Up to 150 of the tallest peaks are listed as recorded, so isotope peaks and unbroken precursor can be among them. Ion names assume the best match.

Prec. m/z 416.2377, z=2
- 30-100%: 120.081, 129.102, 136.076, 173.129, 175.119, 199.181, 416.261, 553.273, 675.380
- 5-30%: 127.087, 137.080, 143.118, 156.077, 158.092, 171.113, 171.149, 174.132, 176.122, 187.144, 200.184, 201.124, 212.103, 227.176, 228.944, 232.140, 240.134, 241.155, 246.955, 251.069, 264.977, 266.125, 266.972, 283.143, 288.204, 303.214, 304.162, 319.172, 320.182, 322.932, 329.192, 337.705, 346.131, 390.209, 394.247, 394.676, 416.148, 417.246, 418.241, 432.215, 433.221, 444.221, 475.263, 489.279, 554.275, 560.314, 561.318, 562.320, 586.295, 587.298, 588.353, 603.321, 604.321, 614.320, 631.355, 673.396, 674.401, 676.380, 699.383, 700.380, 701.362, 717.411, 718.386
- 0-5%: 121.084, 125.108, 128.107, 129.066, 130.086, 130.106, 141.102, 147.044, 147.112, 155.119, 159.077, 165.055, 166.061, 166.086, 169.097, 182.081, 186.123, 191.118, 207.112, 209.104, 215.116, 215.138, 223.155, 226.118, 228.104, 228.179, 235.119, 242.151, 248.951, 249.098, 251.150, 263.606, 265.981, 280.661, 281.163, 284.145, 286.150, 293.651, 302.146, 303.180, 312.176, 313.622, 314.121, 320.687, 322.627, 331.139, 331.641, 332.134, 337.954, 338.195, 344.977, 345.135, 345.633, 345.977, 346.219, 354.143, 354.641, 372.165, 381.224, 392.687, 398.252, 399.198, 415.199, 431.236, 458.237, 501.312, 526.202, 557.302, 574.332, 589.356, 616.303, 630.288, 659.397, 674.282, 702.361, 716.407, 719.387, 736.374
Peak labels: 175.119 -> y1 +R | 346.219 -> y2 +K(+43.01) | 475.263 -> y3 +E | 574.332 -> y4 +V | 631.355 -> y5 +G | 718.386 -> y6 +S | 201.124 -> b2 +LS | 158.092 -> y1-NH3 | 329.192 -> y2-NH3 | 458.237 -> y3-NH3 | 557.302 -> y4-NH3 | 700.380 -> y6-H2O | 701.362 -> y6-NH3 | 240.134 -> b3-H2O | 173.129 -> a2 | 174.132 -> a2 M+1 | 176.122 -> y1 M+1 | 702.361 -> y6-NH3 M+1 | 719.387 -> y6 M+1
ID: LSGVEK(+43.01)R
Est. probability: 0.90
PTMs: carbamylation on K6 | Chemical formula: C34H62N12O12 | Precursor mass error: -0.2 ppm | Bond coverage: 6 of 6 | Source protein: EF-hand domain-containing protein (PTSG_08984, F2ULV7) | Residues: 254-260

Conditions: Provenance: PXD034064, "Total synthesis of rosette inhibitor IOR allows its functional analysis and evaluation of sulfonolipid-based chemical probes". The study examines the function and protein binding partners of the bacterial sulfonolipid IOR-1A, an inhibitor of rosette formation in the choanoflagellate Salpingoeca rosetta. Synthetic photoaffinity IOR probes were applied to live cells or lysates of S. rosetta and of the bacteria Algoriphagus machipongonensis and Echinicola pacifica. After UV crosslinking, probe-bound proteins were enriched and identified by chemical proteomics. Digestion: trypsin.